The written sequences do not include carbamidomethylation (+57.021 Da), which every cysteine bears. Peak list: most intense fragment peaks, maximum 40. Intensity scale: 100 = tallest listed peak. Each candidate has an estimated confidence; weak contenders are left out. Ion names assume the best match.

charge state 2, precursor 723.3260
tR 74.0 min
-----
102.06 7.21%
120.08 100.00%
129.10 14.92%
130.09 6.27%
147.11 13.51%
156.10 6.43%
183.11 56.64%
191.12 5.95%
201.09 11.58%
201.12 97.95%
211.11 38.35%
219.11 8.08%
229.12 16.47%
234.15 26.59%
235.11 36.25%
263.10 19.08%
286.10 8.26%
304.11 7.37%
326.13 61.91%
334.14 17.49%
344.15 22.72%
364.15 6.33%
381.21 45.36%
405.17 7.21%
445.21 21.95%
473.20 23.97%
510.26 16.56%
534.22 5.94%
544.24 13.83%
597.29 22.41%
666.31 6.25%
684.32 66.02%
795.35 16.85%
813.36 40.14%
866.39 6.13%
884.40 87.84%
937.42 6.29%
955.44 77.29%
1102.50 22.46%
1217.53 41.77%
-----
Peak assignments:
a1 102.06
F immonium 120.08
y1-H2O 129.10
y1-NH3 130.09
y1 147.11
internal-FA-CO 191.12
a2 201.12
b2-H2O 211.11
internal-FA 219.11
b2 229.12
y2 234.15
internal-FS 235.11
internal-DF 263.10
internal-ESS-H2O 286.10
internal-ESS 304.11
b3-H2O 326.13
internal-DFA 334.14
b3 344.15
internal-SEF 364.15
y3 381.21
internal-DFAA 405.17
b4-H2O 473.20
y4 510.26
b5-H2O 544.24
y5 597.29
y6-H2O 666.31
y6 684.32
y7-H2O 795.35
y7 813.36
y8-H2O 866.39
y8 884.40
y9-H2O 937.42
y9 955.44
y10 1102.50
y11 1217.53
Top hit: EVDFAAESSEFSK - near certain
Theoretical neutral mass: 1444.6358 Da
Bonds covered: 11 of 12
Protein's organism: Helicobacter cinaedi
Measured neutral mass: 1444.637 Da
Residues whose order the peaks leave open: E1-V2

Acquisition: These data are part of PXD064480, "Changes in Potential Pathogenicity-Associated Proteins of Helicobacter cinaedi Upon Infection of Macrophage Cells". The sample material stems from Helicobacter cinaedi CCUG 18818 = ATCC BAA-847. The sample: strain: ATCC BAA-847. Protease for the digest: trypsin. These spectra were measured on Q Exactive HF.